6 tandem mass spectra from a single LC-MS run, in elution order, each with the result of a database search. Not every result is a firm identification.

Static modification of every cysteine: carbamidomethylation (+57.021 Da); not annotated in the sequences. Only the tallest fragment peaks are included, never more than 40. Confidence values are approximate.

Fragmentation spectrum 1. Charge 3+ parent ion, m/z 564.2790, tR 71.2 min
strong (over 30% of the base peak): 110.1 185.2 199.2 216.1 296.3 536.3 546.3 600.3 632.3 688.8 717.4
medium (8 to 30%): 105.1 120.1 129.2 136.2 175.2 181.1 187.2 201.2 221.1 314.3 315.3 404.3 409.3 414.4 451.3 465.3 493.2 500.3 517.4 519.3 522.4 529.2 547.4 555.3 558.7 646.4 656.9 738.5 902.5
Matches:
#1 SQVIM(+15.99)DVENHLYAR: more likely than not
#2 SQVIM(+15.99)DVENHIYAR: less likely
Peak annotations under the best match: b2 = 216.1, y10 2+ = 632.3, y11 2+ = 688.8, imm H = 110.1, y7 = 902.5, y1 = 175.2, b3 = 315.3, y3 = 409.3, y12 2+ = 738.5, imm Y = 136.2, y4 = 522.4

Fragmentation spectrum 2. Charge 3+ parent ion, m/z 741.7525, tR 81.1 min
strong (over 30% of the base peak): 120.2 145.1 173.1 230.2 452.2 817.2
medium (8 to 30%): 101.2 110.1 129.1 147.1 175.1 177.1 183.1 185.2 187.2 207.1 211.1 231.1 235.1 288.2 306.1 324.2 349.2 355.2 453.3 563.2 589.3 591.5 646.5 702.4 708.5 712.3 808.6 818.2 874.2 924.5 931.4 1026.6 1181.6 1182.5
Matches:
#1 TAGFTLPLLQHLITHQPHAK: almost certain
Formula: C103H163N29O26
Matched intensity: 58%
Peak annotations: y14 2+ = 817.2, a2 = 145.1, y4 = 452.2, b2 = 173.1, b3 = 230.2, imm F = 120.2, y16 2+ = 924.5, a4 = 349.2, y4 isotope = 453.3, y12 2+ = 712.3, imm H = 110.1, y1-H2O = 129.1, y10 2+ or b6 = 591.5, y10 = 1181.6, y3 = 355.2, y8 = 931.4, y1 = 147.1

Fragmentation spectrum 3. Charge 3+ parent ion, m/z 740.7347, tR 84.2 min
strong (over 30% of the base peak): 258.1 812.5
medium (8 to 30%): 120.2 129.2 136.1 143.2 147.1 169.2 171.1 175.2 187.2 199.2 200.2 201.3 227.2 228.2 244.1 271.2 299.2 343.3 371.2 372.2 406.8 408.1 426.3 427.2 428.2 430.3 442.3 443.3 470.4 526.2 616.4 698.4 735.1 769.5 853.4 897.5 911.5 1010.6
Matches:
#1 GSSLM(+15.99)FLKPGM(+15.99)QVPVSQLIR: highly likely
Formula: C98H166N26O28S2
Matched intensity: 28%
Peak annotations: y7 = 812.5, imm F = 120.2, y1 = 175.2, y7 2+ = 406.8, y6-NH3 = 698.4, y5 = 616.4, y8 = 911.5, y2-NH3 = 271.2

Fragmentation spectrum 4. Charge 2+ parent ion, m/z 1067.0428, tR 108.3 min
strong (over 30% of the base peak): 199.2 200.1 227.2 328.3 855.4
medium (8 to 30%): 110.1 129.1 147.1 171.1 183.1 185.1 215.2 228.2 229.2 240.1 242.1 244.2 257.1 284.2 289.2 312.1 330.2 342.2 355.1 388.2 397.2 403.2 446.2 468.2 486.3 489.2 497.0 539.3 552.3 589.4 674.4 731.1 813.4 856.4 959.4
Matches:
#1 EVTLDSCAVAQGNLSVTVNR: highly likely
Formula: C87H149N27O33S
Matched intensity: 12%
Peak annotations: y3 = 388.2, y4 = 489.2, y2 = 289.2, y9 = 959.4, b3 = 330.2, b3-H2O = 312.1

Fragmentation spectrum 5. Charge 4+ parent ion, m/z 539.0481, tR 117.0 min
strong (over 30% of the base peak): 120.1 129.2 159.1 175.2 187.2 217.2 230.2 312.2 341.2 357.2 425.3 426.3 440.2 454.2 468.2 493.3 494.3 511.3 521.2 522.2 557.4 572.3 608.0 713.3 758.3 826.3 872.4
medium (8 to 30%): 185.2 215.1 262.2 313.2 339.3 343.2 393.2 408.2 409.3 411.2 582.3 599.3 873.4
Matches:
#1 MLKPNELITGALNWFLHR: almost certain
Formula: C100H157N27O24S
Matched intensity: 53%
Peak annotations: y10 2+ = 608.0, b9 2+ = 521.2, b6 = 713.3, y3 = 425.3, y4 = 572.3, imm W = 159.1, y9 2+ = 557.4, y6 = 872.4, y2 = 312.2, y5 = 758.3, b3 2+ = 187.2, b7 = 826.3, y1 = 175.2, b6 2+ = 357.2, imm F = 120.1, y7 2+ = 493.3, y3-NH3 = 408.2, y6 isotope = 873.4, y10-NH3 2+ or y10-H2O 2+ = 599.3

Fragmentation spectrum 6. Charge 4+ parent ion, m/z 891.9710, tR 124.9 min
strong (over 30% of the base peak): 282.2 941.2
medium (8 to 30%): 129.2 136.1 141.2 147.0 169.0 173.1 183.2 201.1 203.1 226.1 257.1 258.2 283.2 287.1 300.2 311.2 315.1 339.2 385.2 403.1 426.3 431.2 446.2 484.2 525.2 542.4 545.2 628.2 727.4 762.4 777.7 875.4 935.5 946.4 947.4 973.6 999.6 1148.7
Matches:
#1 VTVMASGVPAGLGEPVFDRLDADIAHALMSINAVK: highly likely
Formula: C157H258N42O48S2
Matched intensity: 47%
Peak annotations: y27 3+ = 941.2, b3-H2O = 282.2, y21 2+ = 1148.7, a2 = 173.1, b2 = 201.1, y9 = 946.4, y4 or b4 = 431.2, y8 = 875.4, y1 = 147.0, b3 = 300.2, b5-H2O = 484.2, y14 2+ or b8-H2O = 727.4, y7 = 762.4, b7-H2O = 628.2, y10 2+ or b12 2+ = 542.4

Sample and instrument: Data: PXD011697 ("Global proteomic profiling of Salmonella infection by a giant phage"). Organism: Salmonella phage SPN3US. Experimental condition: material: cells; medium: M9CA medium with glucose. Enzymatic digestion was performed using trypsin. Instrument for these spectra: Orbitrap Fusion Lumos. MS2 resolution: low (0.5 m/z tolerance).